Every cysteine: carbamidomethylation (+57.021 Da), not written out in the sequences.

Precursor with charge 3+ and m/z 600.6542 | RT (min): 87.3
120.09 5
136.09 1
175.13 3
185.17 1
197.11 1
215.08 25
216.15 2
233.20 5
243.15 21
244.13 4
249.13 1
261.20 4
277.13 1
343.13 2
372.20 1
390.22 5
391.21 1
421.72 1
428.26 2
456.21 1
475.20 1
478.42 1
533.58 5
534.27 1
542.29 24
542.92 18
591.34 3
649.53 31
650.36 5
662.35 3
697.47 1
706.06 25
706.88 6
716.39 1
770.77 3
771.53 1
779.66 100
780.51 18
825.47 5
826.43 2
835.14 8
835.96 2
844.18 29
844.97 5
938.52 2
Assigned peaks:
ion	m/z
y1+ +R	175.13
y8++	542.29
y10++ +VD	649.53
y11++ +L	706.06
y12++ +F	779.66
y13++ +E	844.18
b2+ +IE	243.15
b3+ +F	390.22
y5-NH3+	662.35
y6-NH3+	825.47
y13-H2O++	835.14
a2+	215.08
F immonium	120.09
b3+ isotope	391.21
y6-NH3+ isotope	826.43
Top hit: IEFLVDQLYAYNRR, 0.99
Elemental formula: C83H126N22O23
Calculated mass: 1798.9366 Da
Precursor mass error: +2.3 ppm
Share of listed intensity explained: 74%
Backbone bonds with an ion: 6 of 13
Order not fixed by the main ion series: V5-D6, Q7-R13

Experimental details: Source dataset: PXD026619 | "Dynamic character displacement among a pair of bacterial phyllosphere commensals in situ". Organisms in this study: Rhizobium sp. Leaf68 and Sphingomonas sp. Leaf257. The enzyme used for digestion was trypsin. MS2 spectra: HCD, acquired on Orbitrap Fusion. Fragment tolerance: 0.5 m/z.